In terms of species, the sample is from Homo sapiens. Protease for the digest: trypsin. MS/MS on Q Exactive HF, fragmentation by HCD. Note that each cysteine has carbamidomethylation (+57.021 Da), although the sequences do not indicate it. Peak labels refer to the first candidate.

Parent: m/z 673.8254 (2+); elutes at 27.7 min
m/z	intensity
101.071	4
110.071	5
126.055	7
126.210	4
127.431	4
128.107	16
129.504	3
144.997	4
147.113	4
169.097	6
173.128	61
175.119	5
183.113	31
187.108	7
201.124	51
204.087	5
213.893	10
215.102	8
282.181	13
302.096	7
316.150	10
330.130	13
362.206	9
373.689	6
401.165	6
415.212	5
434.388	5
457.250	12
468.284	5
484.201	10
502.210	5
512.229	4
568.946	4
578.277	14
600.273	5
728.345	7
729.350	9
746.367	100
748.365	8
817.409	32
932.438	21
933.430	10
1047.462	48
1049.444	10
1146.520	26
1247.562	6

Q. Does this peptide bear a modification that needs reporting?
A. No modifications to list.

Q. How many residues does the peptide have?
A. Its length is 13 residues.

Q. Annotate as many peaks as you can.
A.
- y1, 147.11
- y3, 362.21
- y5, 578.28
- y7, 746.37
- y7 2+, 373.69
- y8, 817.41
- y9, 932.44
- y10, 1047.46
- y11, 1146.52
- y12, 1247.56
- b2, 201.12
- b4, 415.21
- y6-H2O 2+, 316.15
- y7-H2O, 728.35
- y7-NH3, 729.35
- b2-H2O, 183.11
- b3-H2O, 282.18
- b5-H2O, 512.23
- a2, 173.13
- int(AP), 169.10
- int(VD-CO), 187.11
- int(VD), 215.10
- int(DDA), 302.10
- int(VDD), 330.13
- int(VDDA), 401.17

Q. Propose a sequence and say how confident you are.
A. VTVDDAPASENTK - 99%